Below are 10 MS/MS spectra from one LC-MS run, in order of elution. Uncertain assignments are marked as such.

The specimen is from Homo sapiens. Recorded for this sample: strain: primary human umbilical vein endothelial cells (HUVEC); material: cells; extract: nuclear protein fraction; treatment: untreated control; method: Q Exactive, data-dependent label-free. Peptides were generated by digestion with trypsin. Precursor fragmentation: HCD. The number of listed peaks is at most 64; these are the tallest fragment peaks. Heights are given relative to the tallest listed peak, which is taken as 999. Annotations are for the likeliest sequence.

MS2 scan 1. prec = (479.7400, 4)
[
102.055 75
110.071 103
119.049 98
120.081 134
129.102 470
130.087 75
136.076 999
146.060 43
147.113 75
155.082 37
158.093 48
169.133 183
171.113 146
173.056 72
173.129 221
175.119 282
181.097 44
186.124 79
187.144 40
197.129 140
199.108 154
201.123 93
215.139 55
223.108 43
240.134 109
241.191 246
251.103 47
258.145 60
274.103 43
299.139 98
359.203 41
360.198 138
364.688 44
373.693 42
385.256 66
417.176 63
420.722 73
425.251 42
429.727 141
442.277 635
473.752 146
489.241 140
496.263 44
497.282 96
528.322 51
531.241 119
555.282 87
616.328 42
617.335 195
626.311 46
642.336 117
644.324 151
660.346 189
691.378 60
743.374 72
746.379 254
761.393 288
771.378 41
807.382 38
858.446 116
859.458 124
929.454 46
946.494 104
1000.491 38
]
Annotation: 102.055 (imm. E); 136.076 (imm. Y); 158.093 (y1-17); 175.119 (y1); 240.134 (b2-18); 258.145 (b2); 274.103 (internal ESG); 360.198 (y3); 364.688 (y6-18^2); 373.693 (y6^2); 473.752 (y8^2); 489.241 (y4); 531.241 (b5); 555.282 (y9^2); 616.328 (a6); 617.335 (y5); 626.311 (b6-18); 644.324 (b6); 746.379 (y6); 807.382 (b7); 859.458 (y7); 946.494 (y8)
Peptide call: KESGELYYSIEKEGQR
Chance of being right: 99%
Cleavages seen: 11 of 15 | Measured neutral mass: 1914.931 Da | Order not fixed by the main ion series: K1-E2, S3-E5, G14-Q15

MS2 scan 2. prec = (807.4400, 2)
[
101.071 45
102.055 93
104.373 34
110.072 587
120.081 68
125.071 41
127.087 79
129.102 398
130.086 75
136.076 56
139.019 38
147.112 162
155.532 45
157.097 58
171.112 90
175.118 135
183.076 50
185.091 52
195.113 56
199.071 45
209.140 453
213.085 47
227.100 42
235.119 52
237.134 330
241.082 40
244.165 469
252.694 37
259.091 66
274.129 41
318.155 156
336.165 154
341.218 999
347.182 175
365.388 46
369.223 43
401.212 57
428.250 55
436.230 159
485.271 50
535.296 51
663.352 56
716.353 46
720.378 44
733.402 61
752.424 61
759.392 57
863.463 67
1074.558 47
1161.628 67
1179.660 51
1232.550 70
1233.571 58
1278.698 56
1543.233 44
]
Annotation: 101.071 (imm. Q); 110.072 (imm. H); 129.102 (y1-18); 130.086 (y1-17); 147.112 (y1); 157.097 (internal SP-28); 171.112 (a2); 185.091 (internal SP); 195.113 (internal PP); 209.140 (internal HV-28); 235.119 (internal PH); 237.134 (internal HV); 244.165 (y2); 318.155 (b3-18); 336.165 (b3); 341.218 (y3); 428.250 (y4); 436.230 (internal HVQA); 485.271 (y5); 733.402 (b7); 752.424 (y8); 863.463 (y9-18); 1161.628 (y12-18); 1278.698 (y13)
Peptide call: TPHVQAVQ[Deamidated]GPLGSPPK
Chance of being right: 90%
Alternatives: TPHVQAVQGPLGSPPK as its M+1 isotope, 10%
Cleavages seen: 8 of 15 | Measured neutral mass: 1612.865 Da | Order not fixed by the main ion series: T1-H3, V4-V7, G9-L11

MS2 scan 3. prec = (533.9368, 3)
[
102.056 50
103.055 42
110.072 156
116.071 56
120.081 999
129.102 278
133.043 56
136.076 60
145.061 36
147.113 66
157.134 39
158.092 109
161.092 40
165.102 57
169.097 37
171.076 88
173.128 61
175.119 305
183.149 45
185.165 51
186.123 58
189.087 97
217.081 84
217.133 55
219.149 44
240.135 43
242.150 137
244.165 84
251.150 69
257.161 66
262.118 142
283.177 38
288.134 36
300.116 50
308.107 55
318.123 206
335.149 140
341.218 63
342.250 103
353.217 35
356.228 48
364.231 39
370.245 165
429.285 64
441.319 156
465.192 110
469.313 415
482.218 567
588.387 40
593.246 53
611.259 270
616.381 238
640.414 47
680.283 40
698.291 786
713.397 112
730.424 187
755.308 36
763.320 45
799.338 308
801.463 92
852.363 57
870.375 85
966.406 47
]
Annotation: 102.056 (imm. E); 120.081 (b3-18^2); 133.043 (imm. C(cam)); 158.092 (y1-17); 161.092 (internal TS-28); 169.097 (b2-17); 171.076 (internal TS-18); 175.119 (y1); 186.123 (b2); 189.087 (internal TS); 217.081 (internal SE); 240.135 (b3-17); 242.150 (internal GAI); 257.161 (b3); 262.118 (internal FN); 308.107 (internal FC[Carbamidomethyl]); 318.123 (y2-17); 335.149 (y2); 341.218 (internal GAIV); 342.250 (a4); 353.217 (b4-17); 370.245 (b4); 441.319 (a5); 465.192 (y3-17); 469.313 (b5); 482.218 (y3); 588.387 (a6); 593.246 (y4-18); 611.259 (y4); 616.381 (b6); 680.283 (y5-18); 698.291 (y5); 713.397 (b7-17); 730.424 (b7); 799.338 (y6); 801.463 (b8); 852.363 (y7-18); 870.375 (y7); 966.406 (y8-18)
Peptide call: KGAIVFNATSEFC[Carbamidomethyl]R
Chance of being right: 99%
Cleavages seen: 12 of 13 | Measured neutral mass: 1598.789 Da | Order not fixed by the main ion series: K1-G2

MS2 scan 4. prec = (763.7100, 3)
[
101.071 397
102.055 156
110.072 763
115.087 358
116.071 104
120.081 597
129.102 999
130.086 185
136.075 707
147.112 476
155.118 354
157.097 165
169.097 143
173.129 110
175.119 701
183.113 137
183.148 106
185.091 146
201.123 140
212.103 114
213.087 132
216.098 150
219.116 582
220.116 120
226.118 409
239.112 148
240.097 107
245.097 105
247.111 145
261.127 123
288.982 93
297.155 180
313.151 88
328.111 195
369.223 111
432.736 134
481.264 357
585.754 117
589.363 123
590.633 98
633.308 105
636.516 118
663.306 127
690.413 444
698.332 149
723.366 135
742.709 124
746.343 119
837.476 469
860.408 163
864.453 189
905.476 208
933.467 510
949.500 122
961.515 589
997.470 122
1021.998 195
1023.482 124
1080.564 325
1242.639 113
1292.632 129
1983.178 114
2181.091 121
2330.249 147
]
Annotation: 101.071 (imm. Q); 110.072 (imm. H); 120.081 (imm. F); 175.119 (y1); 183.113 (b2-64); 219.116 (a2); 220.116 (a2 isotope); 247.111 (b2); 328.111 (internal PDD); 589.363 (y5); 690.413 (y6); 837.476 (y7); 860.408 (b7); 933.467 (b8-64); 997.470 (b8); 1021.998 (y17^2); 1080.564 (y9); 1292.632 (y11)
Peptide call: M[Oxidation]VLSRPC[Carbamidomethyl]HPDDQFTTSILR
Chance of being right: 90%
Cleavages seen: 8 of 18 | Measured neutral mass: 2288.108 Da | Order not fixed by the main ion series: M1-V2, L3-C7, P9-D10, D11-Q12, T15-L18

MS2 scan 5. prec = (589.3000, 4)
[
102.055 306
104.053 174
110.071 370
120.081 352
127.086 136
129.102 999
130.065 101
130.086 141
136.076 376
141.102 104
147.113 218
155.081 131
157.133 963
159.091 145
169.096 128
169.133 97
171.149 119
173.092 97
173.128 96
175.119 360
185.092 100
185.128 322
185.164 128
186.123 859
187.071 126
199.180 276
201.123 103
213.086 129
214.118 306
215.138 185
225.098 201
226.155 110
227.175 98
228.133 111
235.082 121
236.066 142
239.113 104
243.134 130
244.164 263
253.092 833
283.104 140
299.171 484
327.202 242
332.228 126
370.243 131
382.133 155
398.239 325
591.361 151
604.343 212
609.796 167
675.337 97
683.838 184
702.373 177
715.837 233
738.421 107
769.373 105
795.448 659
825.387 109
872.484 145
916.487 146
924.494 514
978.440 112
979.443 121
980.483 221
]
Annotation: 102.055 (imm. E); 104.053 (imm. M); 110.071 (imm. H); 129.102 (y1-18); 130.086 (y1-17); 147.113 (y1); 157.133 (a2); 159.091 (imm. W); 185.128 (b2); 299.171 (b3); 327.202 (internal INV); 332.228 (y3); 370.243 (a4); 398.239 (b4); 609.796 (y10^2); 683.838 (y12-64^2); 715.837 (y12^2); 916.487 (y8-64); 980.483 (y8)
Peptide call: AINVLLEGNPDTHSWEM[Oxidation]VGKK
Chance of being right: 90%
Cleavages seen: 8 of 20 | Measured neutral mass: 2353.171 Da | Order not fixed by the main ion series: A1-I2, L5-N9, P10-D11, T12-H13, S14-V18, G19-K20

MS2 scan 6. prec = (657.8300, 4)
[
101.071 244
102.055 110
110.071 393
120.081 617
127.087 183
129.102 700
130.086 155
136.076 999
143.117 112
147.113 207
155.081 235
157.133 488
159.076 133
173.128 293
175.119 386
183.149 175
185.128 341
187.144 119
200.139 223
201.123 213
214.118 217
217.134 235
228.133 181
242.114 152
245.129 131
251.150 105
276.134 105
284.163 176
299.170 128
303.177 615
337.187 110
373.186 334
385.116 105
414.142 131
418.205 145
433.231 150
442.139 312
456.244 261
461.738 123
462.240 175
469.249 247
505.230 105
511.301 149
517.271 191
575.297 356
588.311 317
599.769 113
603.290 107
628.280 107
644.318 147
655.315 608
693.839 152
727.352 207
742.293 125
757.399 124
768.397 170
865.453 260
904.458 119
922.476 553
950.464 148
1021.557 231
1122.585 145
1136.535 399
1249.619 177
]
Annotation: 101.071 (imm. Q); 102.055 (imm. E); 110.071 (imm. H); 120.081 (imm. F); 129.102 (y1-18); 130.086 (y1-17); 136.076 (imm. Y); 147.113 (y1); 242.114 (internal GSP); 433.231 (y9^2); 461.738 (y10^2); 469.249 (y5); 655.315 (y7); 768.397 (y8); 865.453 (y9); 904.458 (y10-18); 922.476 (y10); 1021.557 (y11); 1122.585 (y12)
Peptide call: YRGQHVTGSPFQ[Deamidated]FTVGPLGEGGAHK
Chance of being right: 40%
Alternatives: YRGQ[Deamidated]HVTGSPFQFTVGPLGEGGAHK, 40%; YRGQHVTGSPFQFTVGPLGEGGAHK as its M+1 isotope, 10%
Measured neutral mass: 2627.291 Da

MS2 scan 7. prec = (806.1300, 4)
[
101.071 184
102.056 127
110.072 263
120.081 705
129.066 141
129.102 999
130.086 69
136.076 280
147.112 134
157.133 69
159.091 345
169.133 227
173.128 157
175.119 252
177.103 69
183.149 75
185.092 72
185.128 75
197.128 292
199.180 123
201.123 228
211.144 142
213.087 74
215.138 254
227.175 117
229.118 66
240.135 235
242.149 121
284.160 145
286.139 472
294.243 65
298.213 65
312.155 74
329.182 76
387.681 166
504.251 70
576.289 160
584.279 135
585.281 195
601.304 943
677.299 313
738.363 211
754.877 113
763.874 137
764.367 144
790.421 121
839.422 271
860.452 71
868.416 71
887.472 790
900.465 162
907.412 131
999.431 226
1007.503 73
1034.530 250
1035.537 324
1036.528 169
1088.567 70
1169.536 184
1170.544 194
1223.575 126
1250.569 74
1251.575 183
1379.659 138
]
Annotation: 101.071 (imm. Q); 102.056 (imm. E); 110.072 (imm. H); 120.081 (imm. F); 159.091 (imm. W); 175.119 (y1); 284.160 (internal SPV); 286.139 (b3); 504.251 (y4); 584.279 (y5-17); 585.281 (y10^2); 601.304 (y5); 738.363 (y6); 839.422 (y7); 868.416 (b17-18^2); 907.412 (y15^2); 999.431 (y8); 1169.536 (y10); 1170.544 (y10 isotope); 1223.575 (y21^2)
Peptide call: GDLAQGFSPVIQ[Deamidated]GHTDELWGLC[Carbamidomethyl]THPSQNR
Chance of being right: 65%
Alternatives: GDLAQGFSPVIQGHTDELWGLC[Carbamidomethyl]THPSQNR as its M+1 isotope, 10%; GDLAQ[Deamidated]GFSPVIQGHTDELWGLC[Carbamidomethyl]THPSQNR, 10%
Measured neutral mass: 3220.491 Da

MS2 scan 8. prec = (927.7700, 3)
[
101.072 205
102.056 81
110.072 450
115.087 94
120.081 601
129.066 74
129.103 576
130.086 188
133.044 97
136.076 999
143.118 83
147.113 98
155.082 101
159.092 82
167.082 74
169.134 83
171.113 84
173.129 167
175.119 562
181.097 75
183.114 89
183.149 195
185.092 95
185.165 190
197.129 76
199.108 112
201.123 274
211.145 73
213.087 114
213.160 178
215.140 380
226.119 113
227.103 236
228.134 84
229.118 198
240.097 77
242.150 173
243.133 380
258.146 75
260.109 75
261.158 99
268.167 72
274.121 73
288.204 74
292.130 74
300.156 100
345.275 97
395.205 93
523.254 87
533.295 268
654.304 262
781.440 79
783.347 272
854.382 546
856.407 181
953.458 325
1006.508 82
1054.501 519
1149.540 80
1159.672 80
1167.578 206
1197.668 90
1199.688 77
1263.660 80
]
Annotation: 101.072 (imm. Q); 102.056 (imm. E); 110.072 (imm. H); 133.044 (imm. C(cam)); 136.076 (imm. Y); 143.118 (internal VA-28); 171.113 (internal VA); 173.129 (internal TV-28); 175.119 (y1); 183.114 (internal TV-18); 185.092 (internal DP-28); 185.165 (internal VL-28); 199.108 (internal PE-28); 201.123 (internal TV); 213.087 (internal DP); 213.160 (internal VL); 215.140 (a2); 227.103 (internal PE); 229.118 (internal EV); 243.133 (b2); 260.109 (internal C[Carbamidomethyl]V); 300.156 (b3); 395.205 (y3); 654.304 (y5); 783.347 (y6); 854.382 (y7); 953.458 (y8); 1054.501 (y9); 1167.578 (y10)
Peptide call: LEGVDPEHQSVYC[Carbamidomethyl]VLTVAEVC[Carbamidomethyl]GYR as its M+1 isotope
Chance of being right: 65%
Alternatives: LEGVDPEHQ[Deamidated]SVYC[Carbamidomethyl]VLTVAEVC[Carbamidomethyl]GYR, 25%
Deamidation and a 13C precursor both add about 1 Da.
Measured neutral mass: 2780.288 Da (M+1 peak)

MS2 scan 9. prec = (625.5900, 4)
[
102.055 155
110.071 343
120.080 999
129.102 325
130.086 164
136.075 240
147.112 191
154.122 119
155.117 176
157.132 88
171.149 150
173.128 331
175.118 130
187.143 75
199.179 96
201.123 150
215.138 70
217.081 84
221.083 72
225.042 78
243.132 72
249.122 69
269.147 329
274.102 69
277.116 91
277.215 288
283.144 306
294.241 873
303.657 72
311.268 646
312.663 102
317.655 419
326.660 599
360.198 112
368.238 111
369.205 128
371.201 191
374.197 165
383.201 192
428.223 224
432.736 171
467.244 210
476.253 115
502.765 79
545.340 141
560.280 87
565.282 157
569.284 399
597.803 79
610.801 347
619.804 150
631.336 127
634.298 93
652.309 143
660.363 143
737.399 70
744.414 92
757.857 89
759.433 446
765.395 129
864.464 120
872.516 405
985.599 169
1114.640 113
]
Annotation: 102.055 (imm. E); 110.071 (imm. H); 120.080 (b2-17^2); 129.102 (y1-18); 130.086 (y1-17); 147.112 (y1); 173.128 (internal SL-28); 201.123 (internal SL); 215.138 (internal EL-28); 217.081 (internal DT); 243.132 (internal EL); 249.122 (internal TF); 274.102 (internal SAD); 277.116 (internal FE); 283.144 (b5^2); 317.655 (b6-18^2); 326.660 (b6^2); 371.201 (b3); 374.197 (b7-18^2); 383.201 (b7^2); 428.223 (b4); 432.736 (b8^2); 467.244 (b9-18^2); 476.253 (b9^2); 502.765 (b10-18^2); 545.340 (y4); 560.280 (b11-18^2); 565.282 (b5); 569.284 (b11^2); 610.801 (b12-18^2); 619.804 (b12^2); 634.298 (b6-18); 652.309 (b6); 660.363 (y5); 737.399 (a7); 757.857 (b14^2); 759.433 (y6); 765.395 (b7); 864.464 (b8); 872.516 (y7); 985.599 (y8); 1114.640 (y9)
Peptide call: RVDGHSLVSADTFELLVDRLEK
Chance of being right: 90%
Cleavages seen: 16 of 21 | Measured neutral mass: 2498.331 Da | Order not fixed by the main ion series: R1-D3, A10-D11, R19-E21

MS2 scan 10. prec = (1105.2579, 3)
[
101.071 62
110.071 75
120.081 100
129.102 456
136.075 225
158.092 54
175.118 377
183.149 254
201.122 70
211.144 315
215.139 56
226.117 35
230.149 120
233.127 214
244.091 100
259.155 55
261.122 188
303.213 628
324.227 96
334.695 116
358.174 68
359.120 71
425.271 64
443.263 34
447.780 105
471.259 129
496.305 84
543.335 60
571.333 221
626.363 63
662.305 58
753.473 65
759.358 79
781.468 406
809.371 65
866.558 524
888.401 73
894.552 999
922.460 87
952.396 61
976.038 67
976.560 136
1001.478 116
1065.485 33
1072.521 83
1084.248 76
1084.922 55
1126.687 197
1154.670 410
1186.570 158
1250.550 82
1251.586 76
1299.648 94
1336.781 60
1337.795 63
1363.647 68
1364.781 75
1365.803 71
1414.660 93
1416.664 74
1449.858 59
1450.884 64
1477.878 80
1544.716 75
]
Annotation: 120.081 (imm. F); 136.075 (imm. Y); 158.092 (y1-17); 175.118 (y1); 183.149 (internal PL-28); 211.144 (internal PL); 215.139 (internal IT); 230.149 (internal TK); 233.127 (internal PY-28); 261.122 (internal PY); 303.213 (y2); 324.227 (internal PLI); 334.695 (b6^2); 358.174 (internal PYP); 425.271 (internal PLIT); 447.780 (b8^2); 471.259 (internal IPYP); 496.305 (b9^2); 543.335 (a5); 571.333 (b5); 626.363 (b11^2); 753.473 (a7); 759.358 (y6-64); 781.468 (b7); 866.558 (a8); 888.401 (y7-64); 894.552 (b8); 952.396 (y7); 1065.485 (y8); 1072.521 (y9-64); 1154.670 (b10); 1186.570 (y10-64); 1250.550 (y10); 1299.648 (y11-64); 1363.647 (y11); 1477.878 (b13)
Peptide call: RFPVAPLIPYPLITKEDINAIEM[Oxidation]EEDKR
Chance of being right: 99%
Cleavages seen: 14 of 27 | Measured neutral mass: 3312.752 Da | Order not fixed by the main ion series: R1-A5, T14-D17, N19-A20, E22-D26